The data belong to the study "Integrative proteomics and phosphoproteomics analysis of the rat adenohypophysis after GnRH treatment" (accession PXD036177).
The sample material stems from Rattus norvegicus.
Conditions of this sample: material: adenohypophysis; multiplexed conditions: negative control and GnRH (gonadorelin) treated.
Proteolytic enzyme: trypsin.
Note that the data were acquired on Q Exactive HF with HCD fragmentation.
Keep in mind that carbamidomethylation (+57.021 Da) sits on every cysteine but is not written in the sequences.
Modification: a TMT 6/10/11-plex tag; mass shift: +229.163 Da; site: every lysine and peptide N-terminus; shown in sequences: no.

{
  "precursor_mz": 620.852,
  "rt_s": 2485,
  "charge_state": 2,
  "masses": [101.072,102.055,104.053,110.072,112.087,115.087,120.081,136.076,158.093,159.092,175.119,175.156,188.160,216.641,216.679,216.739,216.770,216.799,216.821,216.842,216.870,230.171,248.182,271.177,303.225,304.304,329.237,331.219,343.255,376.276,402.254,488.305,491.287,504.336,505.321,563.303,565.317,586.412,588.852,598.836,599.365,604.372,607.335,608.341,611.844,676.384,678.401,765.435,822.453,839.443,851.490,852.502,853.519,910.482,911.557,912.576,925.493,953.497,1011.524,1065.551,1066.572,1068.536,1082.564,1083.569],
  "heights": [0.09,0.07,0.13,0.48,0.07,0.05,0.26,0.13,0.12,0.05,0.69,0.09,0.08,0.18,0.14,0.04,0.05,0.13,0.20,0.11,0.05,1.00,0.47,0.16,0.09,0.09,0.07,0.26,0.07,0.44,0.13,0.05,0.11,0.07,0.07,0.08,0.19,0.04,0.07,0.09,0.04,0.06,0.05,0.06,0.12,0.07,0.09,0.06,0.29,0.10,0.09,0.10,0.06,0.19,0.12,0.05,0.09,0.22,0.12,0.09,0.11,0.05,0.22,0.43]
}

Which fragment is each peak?
175.119 (y1 +R), 563.303 (y5), 676.384 (y6 +L), 839.443 (y7 +Y), 910.482 (y8 +A), 331.219 (b1 +T), 402.254 (b2 +A), 565.317 (b3 +Y), 678.401 (b4 +L), 765.435 (b5 +S), 822.453 (b6 +G), 953.497 (b7 +M), 1066.572 (b8 +L), 158.093 (y1-NH3), 271.177 (y2-NH3), 303.225 (a1), 611.844 (prec-H2O++), 104.053 (immonium M), 112.087 (immonium R-NH3), 136.076 (immonium Y), 230.171 (intact tag)

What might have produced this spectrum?
TAYLSGMLR, 99%

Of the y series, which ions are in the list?
y1, y5, y6, y7 and y8.

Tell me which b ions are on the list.
b1, b2, b3, b4, b5, b6, b7 and b8.